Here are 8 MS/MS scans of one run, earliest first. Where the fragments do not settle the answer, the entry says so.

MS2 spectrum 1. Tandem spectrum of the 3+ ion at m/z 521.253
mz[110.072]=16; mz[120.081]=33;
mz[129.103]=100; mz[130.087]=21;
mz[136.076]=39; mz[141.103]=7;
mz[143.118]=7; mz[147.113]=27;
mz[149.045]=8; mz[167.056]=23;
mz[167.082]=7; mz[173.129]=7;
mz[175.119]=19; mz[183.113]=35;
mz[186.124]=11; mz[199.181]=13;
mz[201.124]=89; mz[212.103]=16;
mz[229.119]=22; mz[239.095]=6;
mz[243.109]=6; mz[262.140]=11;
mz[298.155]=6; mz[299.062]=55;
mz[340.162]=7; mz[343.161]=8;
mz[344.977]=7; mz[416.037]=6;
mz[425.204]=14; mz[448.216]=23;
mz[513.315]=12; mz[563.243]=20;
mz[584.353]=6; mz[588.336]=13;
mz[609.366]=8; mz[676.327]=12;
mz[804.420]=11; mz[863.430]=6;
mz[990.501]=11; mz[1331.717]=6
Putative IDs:
  LDPNQEYFKYDK selected as M+2, probability 0.90
Modifications: none | Calculated monoisotopic mass: 1558.7304 Da | Share of listed intensity explained: 49% | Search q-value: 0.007 | Protein's organism: Plasmodium falciparum
Interpreted peaks:
mz[110.072]=16 "?"; mz[120.081]=33 "F immonium";
mz[129.103]=100 "y1-H2O"; mz[130.087]=21 "y1-NH3";
mz[136.076]=39 "Y immonium"; mz[141.103]=7 "?";
mz[143.118]=7 "?"; mz[147.113]=27 "y1";
mz[149.045]=8 "?"; mz[167.056]=23 "?";
mz[167.082]=7 "?"; mz[173.129]=7 "?";
mz[175.119]=19 "?"; mz[183.113]=35 "?";
mz[186.124]=11 "?"; mz[199.181]=13 "?";
mz[201.124]=89 "a2"; mz[212.103]=16 "?";
mz[229.119]=22 "b2"; mz[239.095]=6 "?";
mz[243.109]=6 "?"; mz[262.140]=11 "y2";
mz[298.155]=6 "?"; mz[299.062]=55 "?";
mz[340.162]=7 "PNQ internal"; mz[343.161]=8 "?";
mz[344.977]=7 "?"; mz[416.037]=6 "?";
mz[425.204]=14 "y3"; mz[448.216]=23 "?";
mz[513.315]=12 "?"; mz[563.243]=20 "?";
mz[584.353]=6 "?"; mz[588.336]=13 "?";
mz[609.366]=8 "?"; mz[676.327]=12 "?";
mz[804.420]=11 "?"; mz[863.430]=6 "y6";
mz[990.501]=11 "?"; mz[1331.717]=6 "?"

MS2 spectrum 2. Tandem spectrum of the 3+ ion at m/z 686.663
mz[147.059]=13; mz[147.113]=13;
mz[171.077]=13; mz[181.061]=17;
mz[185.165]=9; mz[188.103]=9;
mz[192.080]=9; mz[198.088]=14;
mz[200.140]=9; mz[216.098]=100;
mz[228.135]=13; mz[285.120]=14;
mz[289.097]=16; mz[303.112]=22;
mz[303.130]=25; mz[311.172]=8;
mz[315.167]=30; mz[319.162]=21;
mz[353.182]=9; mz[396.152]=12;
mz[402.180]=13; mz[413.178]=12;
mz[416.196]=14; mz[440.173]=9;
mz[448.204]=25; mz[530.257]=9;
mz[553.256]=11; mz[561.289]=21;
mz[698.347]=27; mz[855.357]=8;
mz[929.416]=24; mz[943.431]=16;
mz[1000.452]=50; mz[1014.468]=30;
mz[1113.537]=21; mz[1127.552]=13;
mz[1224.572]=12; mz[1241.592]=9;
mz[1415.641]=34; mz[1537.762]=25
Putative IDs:
  TNSQVIC[+71.0371]QIAC[+57.0215]AHIEGDK, probability 0.90
Modifications: propionamide on C7 and carbamidomethylation on C11 | Calculated monoisotopic mass: 2056.9670 Da | Share of listed intensity explained: 71% | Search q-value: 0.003 | Protein's organism: Plasmodium falciparum
Interpreted peaks:
mz[147.059]=13 "?"; mz[147.113]=13 "y1";
mz[171.077]=13 "?"; mz[181.061]=17 "?";
mz[185.165]=9 "?"; mz[188.103]=9 "a2";
mz[192.080]=9 "?"; mz[198.088]=14 "b2-H2O";
mz[200.140]=9 "QV-CO internal"; mz[216.098]=100 "b2";
mz[228.135]=13 "QV internal"; mz[285.120]=14 "b3-H2O";
mz[289.097]=16 "?"; mz[303.112]=22 "C[+71.0371]Q internal";
mz[303.130]=25 "b3"; mz[311.172]=8 "?";
mz[315.167]=30 "SQV internal"; mz[319.162]=21 "y3";
mz[353.182]=9 "?"; mz[396.152]=12 "?";
mz[402.180]=13 "?"; mz[413.178]=12 "b4-H2O";
mz[416.196]=14 "IC[+71.0371]Q internal"; mz[440.173]=9 "AC[+57.0215]AH internal";
mz[448.204]=25 "y4"; mz[530.257]=9 "b5";
mz[553.256]=11 "?"; mz[561.289]=21 "y5";
mz[698.347]=27 "y6"; mz[855.357]=8 "?";
mz[929.416]=24 "y8"; mz[943.431]=16 "?";
mz[1000.452]=50 "y9"; mz[1014.468]=30 "?";
mz[1113.537]=21 "y10"; mz[1127.552]=13 "?";
mz[1224.572]=12 "y11-NH3"; mz[1241.592]=9 "y11";
mz[1415.641]=34 "y12"; mz[1537.762]=25 "?"

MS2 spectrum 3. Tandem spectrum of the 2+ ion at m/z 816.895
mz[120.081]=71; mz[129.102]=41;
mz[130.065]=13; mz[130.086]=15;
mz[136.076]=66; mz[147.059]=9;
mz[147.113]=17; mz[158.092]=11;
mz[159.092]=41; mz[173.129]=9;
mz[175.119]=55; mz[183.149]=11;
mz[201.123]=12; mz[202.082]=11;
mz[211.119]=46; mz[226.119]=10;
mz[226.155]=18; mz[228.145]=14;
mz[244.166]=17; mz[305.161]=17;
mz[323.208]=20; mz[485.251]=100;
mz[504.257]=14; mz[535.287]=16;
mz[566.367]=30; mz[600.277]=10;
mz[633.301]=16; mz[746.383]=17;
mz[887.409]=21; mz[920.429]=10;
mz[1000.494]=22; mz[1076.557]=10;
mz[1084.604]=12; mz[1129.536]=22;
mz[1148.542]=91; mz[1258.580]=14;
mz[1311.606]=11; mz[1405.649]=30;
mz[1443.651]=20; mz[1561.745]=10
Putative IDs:
  ARFEELC[+71.0371]IDYFR, probability 0.90
Modifications: propionamide on C7 | Calculated monoisotopic mass: 1631.7766 Da | Share of listed intensity explained: 67% | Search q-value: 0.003 | Protein's organism: Plasmodium falciparum
Interpreted peaks:
mz[120.081]=71 "F immonium"; mz[129.102]=41 "?";
mz[130.065]=13 "?"; mz[130.086]=15 "?";
mz[136.076]=66 "Y immonium"; mz[147.059]=9 "?";
mz[147.113]=17 "?"; mz[158.092]=11 "y1-NH3";
mz[159.092]=41 "?"; mz[173.129]=9 "?";
mz[175.119]=55 "y1"; mz[183.149]=11 "?";
mz[201.123]=12 "?"; mz[202.082]=11 "?";
mz[211.119]=46 "b2-NH3"; mz[226.119]=10 "?";
mz[226.155]=18 "?"; mz[228.145]=14 "b2";
mz[244.166]=17 "?"; mz[305.161]=17 "y2-NH3";
mz[323.208]=20 "?"; mz[485.251]=100 "y3";
mz[504.257]=14 "b4"; mz[535.287]=16 "?";
mz[566.367]=30 "?"; mz[600.277]=10 "y4";
mz[633.301]=16 "b5"; mz[746.383]=17 "b6";
mz[887.409]=21 "y6"; mz[920.429]=10 "b7";
mz[1000.494]=22 "y7"; mz[1076.557]=10 "?";
mz[1084.604]=12 "?"; mz[1129.536]=22 "y8";
mz[1148.542]=91 "b9"; mz[1258.580]=14 "y9";
mz[1311.606]=11 "b10"; mz[1405.649]=30 "y10";
mz[1443.651]=20 "?"; mz[1561.745]=10 "y11"

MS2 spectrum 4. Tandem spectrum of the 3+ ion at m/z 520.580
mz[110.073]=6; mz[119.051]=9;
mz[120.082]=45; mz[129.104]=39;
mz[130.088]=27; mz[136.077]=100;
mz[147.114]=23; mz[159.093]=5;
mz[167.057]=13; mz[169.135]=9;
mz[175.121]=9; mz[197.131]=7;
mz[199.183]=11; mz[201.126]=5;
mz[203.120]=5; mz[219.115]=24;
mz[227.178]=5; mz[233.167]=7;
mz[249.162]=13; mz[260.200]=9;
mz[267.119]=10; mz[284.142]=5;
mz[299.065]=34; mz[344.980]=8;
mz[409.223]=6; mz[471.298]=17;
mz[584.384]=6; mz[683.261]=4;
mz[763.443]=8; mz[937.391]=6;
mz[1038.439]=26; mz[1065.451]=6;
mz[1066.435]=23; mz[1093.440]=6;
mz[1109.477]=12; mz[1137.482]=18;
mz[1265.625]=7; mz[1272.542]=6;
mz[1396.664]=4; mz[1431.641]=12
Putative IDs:
  YMTIYINEAYIK, carrying a potassium ion in place of a proton (+37.956 Da) at an undetermined site, probability 0.90
Protein's organism: Plasmodium falciparum
Interpreted peaks:
mz[110.073]=6 "?"; mz[119.051]=9 "?";
mz[120.082]=45 "?"; mz[129.104]=39 "y1-H2O";
mz[130.088]=27 "y1-NH3"; mz[136.077]=100 "Y immonium";
mz[147.114]=23 "y1"; mz[159.093]=5 "?";
mz[167.057]=13 "?"; mz[169.135]=9 "?";
mz[175.121]=9 "?"; mz[197.131]=7 "?";
mz[199.183]=11 "?"; mz[201.126]=5 "?";
mz[203.120]=5 "?"; mz[219.115]=24 "?";
mz[227.178]=5 "?"; mz[233.167]=7 "?";
mz[249.162]=13 "?"; mz[260.200]=9 "y2";
mz[267.119]=10 "a2"; mz[284.142]=5 "?";
mz[299.065]=34 "?"; mz[344.980]=8 "?";
mz[409.223]=6 "?"; mz[471.298]=17 "?";
mz[584.384]=6 "?"; mz[683.261]=4 "?";
mz[763.443]=8 "?"; mz[937.391]=6 "?";
mz[1038.439]=26 "a8"; mz[1065.451]=6 "?";
mz[1066.435]=23 "b8"; mz[1093.440]=6 "?";
mz[1109.477]=12 "a9"; mz[1137.482]=18 "b9";
mz[1265.625]=7 "y10"; mz[1272.542]=6 "?";
mz[1396.664]=4 "y11"; mz[1431.641]=12 "?"

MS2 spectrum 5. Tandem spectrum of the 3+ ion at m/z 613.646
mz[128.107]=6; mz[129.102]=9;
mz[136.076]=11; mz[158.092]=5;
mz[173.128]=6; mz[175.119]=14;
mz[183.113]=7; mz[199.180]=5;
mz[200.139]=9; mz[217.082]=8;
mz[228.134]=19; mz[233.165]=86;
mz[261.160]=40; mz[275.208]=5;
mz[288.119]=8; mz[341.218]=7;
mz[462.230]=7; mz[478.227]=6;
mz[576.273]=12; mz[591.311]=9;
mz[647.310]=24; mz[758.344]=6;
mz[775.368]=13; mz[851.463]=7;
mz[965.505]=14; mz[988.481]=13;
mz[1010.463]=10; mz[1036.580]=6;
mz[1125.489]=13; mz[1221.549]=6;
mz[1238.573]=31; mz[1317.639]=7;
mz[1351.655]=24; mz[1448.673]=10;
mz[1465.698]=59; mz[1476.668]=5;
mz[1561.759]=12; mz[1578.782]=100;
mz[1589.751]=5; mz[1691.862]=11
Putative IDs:
  FLLNILDNVQANAESR plus a sodium ion in place of a proton (+21.982 Da), site not determined, probability 0.90
Protein's organism: Plasmodium falciparum
Interpreted peaks:
mz[128.107]=6 "?"; mz[129.102]=9 "?";
mz[136.076]=11 "?"; mz[158.092]=5 "y1-NH3";
mz[173.128]=6 "?"; mz[175.119]=14 "y1";
mz[183.113]=7 "?"; mz[199.180]=5 "?";
mz[200.139]=9 "LN-CO internal"; mz[217.082]=8 "ES internal";
mz[228.134]=19 "LN internal"; mz[233.165]=86 "a2";
mz[261.160]=40 "b2"; mz[275.208]=5 "?";
mz[288.119]=8 "AES internal"; mz[341.218]=7 "LLN internal";
mz[462.230]=7 "y4"; mz[478.227]=6 "NILD[+21.9819] internal";
mz[576.273]=12 "y5"; mz[591.311]=9 "?";
mz[647.310]=24 "y6"; mz[758.344]=6 "y7-NH3";
mz[775.368]=13 "y7"; mz[851.463]=7 "b7";
mz[965.505]=14 "b8"; mz[988.481]=13 "y9";
mz[1010.463]=10 "?"; mz[1036.580]=6 "?";
mz[1125.489]=13 "y10"; mz[1221.549]=6 "y11-NH3";
mz[1238.573]=31 "y11"; mz[1317.639]=7 "?";
mz[1351.655]=24 "y12"; mz[1448.673]=10 "y13-NH3";
mz[1465.698]=59 "y13"; mz[1476.668]=5 "?";
mz[1561.759]=12 "y14-NH3"; mz[1578.782]=100 "y14";
mz[1589.751]=5 "?"; mz[1691.862]=11 "y15"

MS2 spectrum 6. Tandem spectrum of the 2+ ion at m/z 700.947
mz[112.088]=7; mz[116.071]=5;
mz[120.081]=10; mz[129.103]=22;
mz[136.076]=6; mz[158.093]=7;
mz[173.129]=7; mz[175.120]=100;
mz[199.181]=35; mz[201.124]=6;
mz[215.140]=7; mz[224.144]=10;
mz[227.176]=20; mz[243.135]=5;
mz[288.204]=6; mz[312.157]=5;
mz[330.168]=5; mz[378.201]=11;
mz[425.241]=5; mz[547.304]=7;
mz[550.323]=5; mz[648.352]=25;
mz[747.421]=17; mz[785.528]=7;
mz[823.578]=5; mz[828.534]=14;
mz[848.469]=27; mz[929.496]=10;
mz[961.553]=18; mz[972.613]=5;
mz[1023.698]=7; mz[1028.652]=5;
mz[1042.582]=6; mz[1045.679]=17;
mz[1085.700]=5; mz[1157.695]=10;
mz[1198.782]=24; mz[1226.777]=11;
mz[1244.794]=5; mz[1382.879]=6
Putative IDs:
  LLESIPLVILLR and a sodium ion in place of a proton (+21.982 Da), position not fixed by the fragments, probability 0.40
Interpreted peaks:
mz[112.088]=7 "R-NH3 immonium"; mz[116.071]=5 "?";
mz[120.081]=10 "?"; mz[129.103]=22 "?";
mz[136.076]=6 "?"; mz[158.093]=7 "y1-NH3";
mz[173.129]=7 "SI-CO internal"; mz[175.120]=100 "y1";
mz[199.181]=35 "a2"; mz[201.124]=6 "SI internal";
mz[215.140]=7 "?"; mz[224.144]=10 "?";
mz[227.176]=20 "b2"; mz[243.135]=5 "?";
mz[288.204]=6 "y2"; mz[312.157]=5 "?";
mz[330.168]=5 "?"; mz[378.201]=11 "b3";
mz[425.241]=5 "?"; mz[547.304]=7 "?";
mz[550.323]=5 "?"; mz[648.352]=25 "?";
mz[747.421]=17 "?"; mz[785.528]=7 "?";
mz[823.578]=5 "y7"; mz[828.534]=14 "?";
mz[848.469]=27 "?"; mz[929.496]=10 "?";
mz[961.553]=18 "?"; mz[972.613]=5 "?";
mz[1023.698]=7 "y9"; mz[1028.652]=5 "?";
mz[1042.582]=6 "?"; mz[1045.679]=17 "?";
mz[1085.700]=5 "?"; mz[1157.695]=10 "y10-NH3";
mz[1198.782]=24 "a11"; mz[1226.777]=11 "b11";
mz[1244.794]=5 "?"; mz[1382.879]=6 "?"

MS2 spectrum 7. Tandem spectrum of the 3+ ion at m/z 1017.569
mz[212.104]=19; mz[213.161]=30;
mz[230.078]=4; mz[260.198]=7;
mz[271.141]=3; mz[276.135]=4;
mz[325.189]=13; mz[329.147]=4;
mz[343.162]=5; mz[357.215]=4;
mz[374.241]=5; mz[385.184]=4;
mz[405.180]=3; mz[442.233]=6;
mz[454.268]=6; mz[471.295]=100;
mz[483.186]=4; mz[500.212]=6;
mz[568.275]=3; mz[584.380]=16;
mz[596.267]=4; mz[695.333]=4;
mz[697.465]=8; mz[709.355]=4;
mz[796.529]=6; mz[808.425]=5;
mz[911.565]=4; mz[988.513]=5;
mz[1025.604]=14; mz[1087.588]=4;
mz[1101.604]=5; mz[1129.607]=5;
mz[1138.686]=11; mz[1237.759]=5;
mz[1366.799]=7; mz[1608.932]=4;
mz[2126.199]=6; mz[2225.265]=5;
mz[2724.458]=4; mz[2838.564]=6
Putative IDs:
  VLLDNGNVVFQELNKEVINDVLLPNIK selected as M+1, probability 0.95
Modifications: none | Calculated monoisotopic mass: 3048.6859 Da | Share of listed intensity explained: 88% | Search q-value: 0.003 | Protein's organism: Plasmodium falciparum
Interpreted peaks:
mz[212.104]=19 "PN internal"; mz[213.161]=30 "b2";
mz[230.078]=4 "DN internal"; mz[260.198]=7 "y2";
mz[271.141]=3 "GNV internal"; mz[276.135]=4 "FQ internal";
mz[325.189]=13 "LPN internal"; mz[329.147]=4 "NDV internal";
mz[343.162]=5 "LDN internal"; mz[357.215]=4 "y3-NH3";
mz[374.241]=5 "y3"; mz[385.184]=4 "NGNV internal";
mz[405.180]=3 "FQE internal"; mz[442.233]=6 "VIND internal";
mz[454.268]=6 "y4-NH3"; mz[471.295]=100 "y4";
mz[483.186]=4 "?"; mz[500.212]=6 "?";
mz[568.275]=3 "?"; mz[584.380]=16 "y5";
mz[596.267]=4 "?"; mz[695.333]=4 "?";
mz[697.465]=8 "y6"; mz[709.355]=4 "b7-NH3";
mz[796.529]=6 "y7"; mz[808.425]=5 "b8-NH3";
mz[911.565]=4 "y8"; mz[988.513]=5 "?";
mz[1025.604]=14 "y9"; mz[1087.588]=4 "?";
mz[1101.604]=5 "?"; mz[1129.607]=5 "?";
mz[1138.686]=11 "y10"; mz[1237.759]=5 "y11";
mz[1366.799]=7 "y12"; mz[1608.932]=4 "y14";
mz[2126.199]=6 "y18"; mz[2225.265]=5 "y19";
mz[2724.458]=4 "y24"; mz[2838.564]=6 "?"

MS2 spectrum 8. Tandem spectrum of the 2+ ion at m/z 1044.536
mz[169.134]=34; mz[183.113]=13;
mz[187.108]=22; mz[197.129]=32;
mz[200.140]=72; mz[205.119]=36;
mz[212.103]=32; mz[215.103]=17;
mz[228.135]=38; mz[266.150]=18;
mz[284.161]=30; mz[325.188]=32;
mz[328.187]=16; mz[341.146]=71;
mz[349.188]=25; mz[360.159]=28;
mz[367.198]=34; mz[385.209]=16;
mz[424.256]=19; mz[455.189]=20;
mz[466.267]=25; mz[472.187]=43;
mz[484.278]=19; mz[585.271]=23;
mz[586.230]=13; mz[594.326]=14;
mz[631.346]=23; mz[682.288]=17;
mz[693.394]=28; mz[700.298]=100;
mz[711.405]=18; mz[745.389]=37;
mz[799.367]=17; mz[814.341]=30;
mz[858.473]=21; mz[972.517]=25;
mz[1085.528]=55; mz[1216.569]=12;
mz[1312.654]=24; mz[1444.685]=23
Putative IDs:
  NLPVSTVFNPNEMIDVISV, probability 0.90
Modifications: none | Calculated monoisotopic mass: 2087.0609 Da | Share of listed intensity explained: 65% | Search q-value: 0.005 | Protein's organism: Plasmodium falciparum
Interpreted peaks:
mz[169.134]=34 "?"; mz[183.113]=13 "?";
mz[187.108]=22 "y2-H2O"; mz[197.129]=32 "?";
mz[200.140]=72 "a2"; mz[205.119]=36 "y2";
mz[212.103]=32 "?"; mz[215.103]=17 "?";
mz[228.135]=38 "b2"; mz[266.150]=18 "PVS-H2O internal";
mz[284.161]=30 "PVS internal"; mz[325.188]=32 "b3";
mz[328.187]=16 "IDV internal"; mz[341.146]=71 "PNE internal";
mz[349.188]=25 "?"; mz[360.159]=28 "MID internal";
mz[367.198]=34 "?"; mz[385.209]=16 "PVST internal";
mz[424.256]=19 "b4"; mz[455.189]=20 "NPNE internal";
mz[466.267]=25 "?"; mz[472.187]=43 "PNEM internal";
mz[484.278]=19 "PVSTV internal"; mz[585.271]=23 "PNEMI internal";
mz[586.230]=13 "?"; mz[594.326]=14 "b6-H2O";
mz[631.346]=23 "PVSTVF internal"; mz[682.288]=17 "?";
mz[693.394]=28 "b7-H2O"; mz[700.298]=100 "PNEMID internal";
mz[711.405]=18 "b7"; mz[745.389]=37 "?";
mz[799.367]=17 "?"; mz[814.341]=30 "?";
mz[858.473]=21 "b8"; mz[972.517]=25 "b9";
mz[1085.528]=55 "?"; mz[1216.569]=12 "?";
mz[1312.654]=24 "b12"; mz[1444.685]=23 "?"

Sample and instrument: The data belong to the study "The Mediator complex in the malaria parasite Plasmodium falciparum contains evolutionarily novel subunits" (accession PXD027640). Sample: Plasmodium falciparum 3D7. Co-immunoprecipitation of HA-tagged PfMed31 from P. falciparum 3D7 parasites; bound proteins analysed by LC-MS/MS on a Q Exactive. Recorded for this sample: strain: 3D7; genotype: PfMed31 HA-tagged; treatment: bait: PfMed31-HA. The digesting enzyme was trypsin. The peptides were measured on Q Exactive.